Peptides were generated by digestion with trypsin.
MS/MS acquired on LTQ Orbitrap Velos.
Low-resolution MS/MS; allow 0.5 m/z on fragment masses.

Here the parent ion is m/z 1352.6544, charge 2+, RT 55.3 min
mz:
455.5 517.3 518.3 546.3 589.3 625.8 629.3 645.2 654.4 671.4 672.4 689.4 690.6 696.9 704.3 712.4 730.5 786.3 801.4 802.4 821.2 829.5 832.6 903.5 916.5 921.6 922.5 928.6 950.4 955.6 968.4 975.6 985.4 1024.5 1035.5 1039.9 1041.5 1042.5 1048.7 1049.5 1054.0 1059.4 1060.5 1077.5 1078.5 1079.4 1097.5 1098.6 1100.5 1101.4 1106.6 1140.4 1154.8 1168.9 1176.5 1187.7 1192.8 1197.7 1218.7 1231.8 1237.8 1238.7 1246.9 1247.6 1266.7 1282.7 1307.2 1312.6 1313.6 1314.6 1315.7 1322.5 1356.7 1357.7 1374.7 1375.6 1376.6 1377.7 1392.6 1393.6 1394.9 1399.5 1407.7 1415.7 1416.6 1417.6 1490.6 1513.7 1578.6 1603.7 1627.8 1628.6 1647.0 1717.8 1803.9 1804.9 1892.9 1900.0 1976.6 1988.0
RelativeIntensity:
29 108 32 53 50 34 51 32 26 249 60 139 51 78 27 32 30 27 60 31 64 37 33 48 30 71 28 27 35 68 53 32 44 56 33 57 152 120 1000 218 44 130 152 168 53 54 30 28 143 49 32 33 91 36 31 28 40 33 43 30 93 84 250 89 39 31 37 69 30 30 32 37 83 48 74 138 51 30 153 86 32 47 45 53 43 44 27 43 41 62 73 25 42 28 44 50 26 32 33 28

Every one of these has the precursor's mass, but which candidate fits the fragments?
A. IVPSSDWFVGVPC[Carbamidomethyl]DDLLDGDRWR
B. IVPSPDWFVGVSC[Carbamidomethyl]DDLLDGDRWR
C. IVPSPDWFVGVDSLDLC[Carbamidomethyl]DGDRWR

C, IVPSPDWFVGVDSLDLC[Carbamidomethyl]DGDRWR. Tally of matched b and y ions: 7 for A, 10 for B and 17 for C.

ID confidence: near certain
Peak annotations: 517.3: y3, 518.3: y3 13C, 671.4: y5-H2O, 672.4: y5-H2O 13C, 689.4: y5, 786.3: y6-H2O, 1041.5: b9, 1042.5: b9 13C, 1048.7: y17^2, 1059.4: y8-H2O, 1060.5: y8-NH3, 1077.5: y8, 1078.5: y8 13C, 1098.6: b10, 1154.8: y19^2, 1197.7: b11, 1237.8: y21-H2O^2, 1246.9: y21^2, 1312.6: b12, 1313.6: b12 13C, 1374.7: y11-H2O, 1375.6: y11-NH3, 1376.6: y11-NH3 13C, 1392.6: y11, 1393.6: y11 13C, 1490.6: y12-NH3, 1627.8: b15, 1628.6: b15 13C, 1892.9: y16-NH3